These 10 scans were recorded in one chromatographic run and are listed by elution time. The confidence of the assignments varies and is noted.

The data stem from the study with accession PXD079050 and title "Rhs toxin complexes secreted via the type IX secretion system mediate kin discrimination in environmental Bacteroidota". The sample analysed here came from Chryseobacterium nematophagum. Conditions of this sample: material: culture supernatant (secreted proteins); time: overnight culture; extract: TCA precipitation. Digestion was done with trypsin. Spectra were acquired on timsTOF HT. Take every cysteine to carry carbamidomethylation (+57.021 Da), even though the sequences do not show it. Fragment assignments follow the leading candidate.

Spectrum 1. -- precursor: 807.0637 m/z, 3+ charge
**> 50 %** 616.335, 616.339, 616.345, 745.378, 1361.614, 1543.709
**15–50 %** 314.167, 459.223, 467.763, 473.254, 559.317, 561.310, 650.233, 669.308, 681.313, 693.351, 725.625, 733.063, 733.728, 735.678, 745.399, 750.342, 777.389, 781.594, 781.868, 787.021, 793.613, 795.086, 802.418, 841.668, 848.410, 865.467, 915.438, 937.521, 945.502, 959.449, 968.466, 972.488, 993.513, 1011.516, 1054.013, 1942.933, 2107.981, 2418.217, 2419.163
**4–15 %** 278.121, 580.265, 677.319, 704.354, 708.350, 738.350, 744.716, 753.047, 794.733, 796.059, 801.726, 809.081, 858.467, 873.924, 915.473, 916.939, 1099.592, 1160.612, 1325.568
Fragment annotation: y5 (559.317), y6 +G (616.339), y7 +E (745.378), y8 +L (858.467), y9 +S (945.502), y9^2 (473.254), y17^2 (915.438), y18 +L (1942.933), b3 +EAI (314.167), b7 (848.410), b12 (1361.614), b12^2 (681.313), b18^2 (959.449), y15-H2O^2 (777.389), b4-H2O (459.223), b14-H2O (1543.709)
Best candidate: EAIYLEEGHM(ox)ATISLEGGVDIR, probability 99%

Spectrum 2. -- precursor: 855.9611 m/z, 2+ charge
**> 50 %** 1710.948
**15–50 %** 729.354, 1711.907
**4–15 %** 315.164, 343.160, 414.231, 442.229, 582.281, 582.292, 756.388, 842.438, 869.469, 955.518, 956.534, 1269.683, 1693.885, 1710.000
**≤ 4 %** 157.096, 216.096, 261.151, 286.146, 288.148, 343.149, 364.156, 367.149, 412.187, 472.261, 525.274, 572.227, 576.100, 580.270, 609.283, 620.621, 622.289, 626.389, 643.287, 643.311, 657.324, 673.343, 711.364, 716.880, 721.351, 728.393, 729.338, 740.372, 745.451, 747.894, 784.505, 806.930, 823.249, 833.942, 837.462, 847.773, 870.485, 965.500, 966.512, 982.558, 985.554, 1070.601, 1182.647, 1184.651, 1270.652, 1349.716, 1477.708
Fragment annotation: y2 +NK (261.151), y4 +YT (525.274), y5 +G (582.292), y6 +F (729.354), y7 +I (842.438), y8 +I (955.518), y10 +NI (1182.647), y11 +S (1269.683), b2 +VG (157.096), b4 +GE (343.160), b5 +V (442.229), b7 +SN (643.311), b8 +I (756.388), b9 +I (869.469), b10 +I (982.558), b13 +FGY (1349.716), a4 (315.164), a5 (414.231), a8 (728.393)
Best candidate: VGGEVSNIIIFGYTNK, probability 99%

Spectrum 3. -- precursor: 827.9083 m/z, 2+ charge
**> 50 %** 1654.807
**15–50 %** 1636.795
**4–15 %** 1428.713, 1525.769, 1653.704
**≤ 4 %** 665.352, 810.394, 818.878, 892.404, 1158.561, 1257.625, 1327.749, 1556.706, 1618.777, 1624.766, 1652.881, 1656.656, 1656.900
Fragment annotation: y8 (892.404), y13 (1428.713), y14 +P (1525.769), parent (1654.807)
Best candidate: EPGLTHKGDIESESR, probability 60%

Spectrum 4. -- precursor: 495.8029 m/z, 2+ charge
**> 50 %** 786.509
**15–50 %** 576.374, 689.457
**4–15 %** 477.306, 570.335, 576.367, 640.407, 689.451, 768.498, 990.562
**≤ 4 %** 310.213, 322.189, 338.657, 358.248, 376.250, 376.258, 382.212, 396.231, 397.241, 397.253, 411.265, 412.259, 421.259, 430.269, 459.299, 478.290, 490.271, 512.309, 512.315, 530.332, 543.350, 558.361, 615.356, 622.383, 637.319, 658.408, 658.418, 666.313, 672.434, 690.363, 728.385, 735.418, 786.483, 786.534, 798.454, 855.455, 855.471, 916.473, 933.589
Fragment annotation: y3 +TKK (376.258), y4 +T (477.306), y5 +V (576.374), y6 +L (689.457), y7 +P (786.509), y8 +F (933.589), b6 (615.356), y3-H2O (358.248), y4-H2O (459.299), y5-H2O (558.361), y6-NH3 (672.434), y7-H2O (768.498), internal PLV (310.213), internal PLVT (411.265), internal VTTK (430.269), internal PLVTT (512.309), internal PLVTTK (640.407)
Best candidate: GFPLVTTKK, probability 99%

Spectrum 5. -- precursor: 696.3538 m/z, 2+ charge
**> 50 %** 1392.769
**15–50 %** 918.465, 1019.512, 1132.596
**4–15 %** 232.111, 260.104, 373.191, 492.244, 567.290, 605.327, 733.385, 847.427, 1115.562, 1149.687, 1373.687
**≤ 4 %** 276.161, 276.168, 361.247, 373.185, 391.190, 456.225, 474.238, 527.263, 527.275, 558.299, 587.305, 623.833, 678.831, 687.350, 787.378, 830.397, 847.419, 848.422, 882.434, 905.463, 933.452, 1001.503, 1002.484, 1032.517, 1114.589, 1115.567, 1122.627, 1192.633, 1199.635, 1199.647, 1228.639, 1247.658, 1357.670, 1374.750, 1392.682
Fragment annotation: y2 +TR (276.168), y3 +D (391.190), y4 +T (492.244), y5 +L (605.327), y6 +Q (733.385), y7 +N (847.427), y8 +A (918.465), y9 +T (1019.512), y10 +L (1132.596), b2 +CV (260.104), b3 +L (373.191), b4 +T (474.238), b7 +ANQ (787.378), b9 +LT (1001.503), y3-H2O (373.185), y7-NH3 (830.397), y9-NH3 (1002.484), y10-H2O (1114.589), y10-NH3 (1115.567), b4-H2O (456.225), b5-H2O (527.263), a2 (232.111), parent-H2O^2 (687.350)
Best candidate: CVLTANQLTDTR, probability 99%

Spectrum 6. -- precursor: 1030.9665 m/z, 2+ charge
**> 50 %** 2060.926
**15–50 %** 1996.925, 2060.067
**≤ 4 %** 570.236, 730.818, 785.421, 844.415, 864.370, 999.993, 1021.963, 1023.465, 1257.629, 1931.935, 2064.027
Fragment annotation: y4 (570.236), y6 +FF (864.370), y11^2 (730.818), b7 (844.415), parent-H2O^2 (1021.963), parent (2060.926)
Best candidate: AWTELKDTHDFFM(ox)M(ox)TR, probability 90%

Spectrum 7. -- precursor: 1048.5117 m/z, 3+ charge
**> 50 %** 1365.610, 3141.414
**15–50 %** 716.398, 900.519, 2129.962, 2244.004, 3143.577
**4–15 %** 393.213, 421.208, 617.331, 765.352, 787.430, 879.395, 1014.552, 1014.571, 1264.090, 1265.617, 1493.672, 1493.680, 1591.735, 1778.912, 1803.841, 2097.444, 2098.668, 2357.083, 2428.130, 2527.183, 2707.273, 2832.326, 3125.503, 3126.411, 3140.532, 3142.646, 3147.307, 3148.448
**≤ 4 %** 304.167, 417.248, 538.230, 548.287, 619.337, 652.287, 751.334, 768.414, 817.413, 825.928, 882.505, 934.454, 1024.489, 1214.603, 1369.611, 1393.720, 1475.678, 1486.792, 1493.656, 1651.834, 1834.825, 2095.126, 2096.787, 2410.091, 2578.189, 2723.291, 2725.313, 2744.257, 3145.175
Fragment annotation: y3 +IER (417.248), y4 +M (548.287), y8 (1024.489), y11 +PED (1365.610), y12 +Q (1493.672), y15 +PNV (1803.841), y18 +PND (2129.962), y19 +N (2244.004), y20 +I (2357.083), y21 +A (2428.130), y22 +V (2527.183), y22^2 (1264.090), y24 +PV (2723.291), b4 (421.208), b6 +PV (617.331), b7 +V (716.398), b8 +A (787.430), b9 +I (900.519), b10 +N (1014.571), b17 (1778.912), y21-H2O (2410.091), b9-H2O (882.505), a4 (393.213), internal PNDPN (538.230)
Best candidate: SLGYPVVAINPNDPNVQPEDGYQQMIER, probability 90%

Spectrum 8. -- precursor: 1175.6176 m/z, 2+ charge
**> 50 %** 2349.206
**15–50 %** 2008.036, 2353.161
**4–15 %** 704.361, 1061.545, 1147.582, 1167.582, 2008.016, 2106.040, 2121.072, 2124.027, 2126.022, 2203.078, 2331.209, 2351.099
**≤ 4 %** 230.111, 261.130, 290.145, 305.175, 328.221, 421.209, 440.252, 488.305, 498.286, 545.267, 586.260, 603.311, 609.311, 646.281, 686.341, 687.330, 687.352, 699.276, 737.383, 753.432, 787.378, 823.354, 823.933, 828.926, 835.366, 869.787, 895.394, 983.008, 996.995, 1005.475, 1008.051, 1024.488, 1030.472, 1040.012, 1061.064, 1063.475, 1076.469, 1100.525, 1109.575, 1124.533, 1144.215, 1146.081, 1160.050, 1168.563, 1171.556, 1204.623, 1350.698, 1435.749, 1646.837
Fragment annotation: y12 (1350.698), y15 +PQA (1646.837), y15^2 (823.933), y18 +PYT (2008.016), y19 +L (2121.072), y19^2 (1061.064), b2 +TQ (230.111), b4 +LP (440.252), b5 +Y (603.311), b6 +T (704.361), b10 (1147.582), b6-H2O (686.341), b6-NH3 (687.330)
Best candidate: TQLPYTPQAFPVELMTISGEK, probability 90%

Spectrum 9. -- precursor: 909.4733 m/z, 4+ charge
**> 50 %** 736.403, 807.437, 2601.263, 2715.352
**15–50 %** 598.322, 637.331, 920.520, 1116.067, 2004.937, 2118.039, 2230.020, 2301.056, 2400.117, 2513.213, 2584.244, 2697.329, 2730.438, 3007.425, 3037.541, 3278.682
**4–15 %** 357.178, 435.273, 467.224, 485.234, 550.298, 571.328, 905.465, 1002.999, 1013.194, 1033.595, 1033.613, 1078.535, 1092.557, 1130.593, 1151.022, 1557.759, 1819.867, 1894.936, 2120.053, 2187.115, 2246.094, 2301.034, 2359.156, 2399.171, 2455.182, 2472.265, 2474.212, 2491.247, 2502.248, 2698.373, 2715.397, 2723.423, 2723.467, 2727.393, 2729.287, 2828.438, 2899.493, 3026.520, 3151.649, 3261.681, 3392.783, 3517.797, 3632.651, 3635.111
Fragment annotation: y3 +FIR (435.273), y4 +D (550.298), y5 +S (637.331), y6 +V (736.403), y7 +A (807.437), y8 +I (920.520), y9 +L (1033.613), y26 (3037.541), y26^3 (1013.194), y28 +QL (3278.682), b3 +ENI (357.178), b4 +Q (485.234), b5 +L (598.322), b21 (2474.212), b23 +QL (2715.352), b24 +I (2828.438), b25 +A (2899.493), y28-NH3 (3261.681), b4-H2O (467.224), b16-H2O (1894.936), b20-H2O (2399.171), b20-NH3 (2400.117), b22-H2O (2584.244), b23-H2O (2697.329)
Best candidate: ENIQLPSIYFAHDREVIEFDGQLIAVSDFIR, probability 90%

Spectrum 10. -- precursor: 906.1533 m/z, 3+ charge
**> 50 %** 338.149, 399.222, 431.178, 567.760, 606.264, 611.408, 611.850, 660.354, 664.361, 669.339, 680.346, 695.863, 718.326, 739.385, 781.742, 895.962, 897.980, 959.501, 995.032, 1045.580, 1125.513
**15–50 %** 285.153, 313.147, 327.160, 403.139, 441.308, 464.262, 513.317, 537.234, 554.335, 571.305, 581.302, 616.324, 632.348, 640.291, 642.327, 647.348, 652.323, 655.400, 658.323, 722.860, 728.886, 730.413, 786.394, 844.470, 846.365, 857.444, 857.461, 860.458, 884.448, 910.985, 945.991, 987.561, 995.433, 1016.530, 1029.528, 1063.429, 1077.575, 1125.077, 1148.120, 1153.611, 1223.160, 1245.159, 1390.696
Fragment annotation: y7 (857.461), y11^2 (647.348), y12 +P (1390.696), y12^2 (695.863), y13^2 +S (739.385), y15^2 +EI (860.458), y16^2 +A (895.962), y18^2 +VV (995.032), y19-H2O^2 (1029.528)
Best candidate: EIILGDSVVAEISPAFAFELLSHMK, probability 90%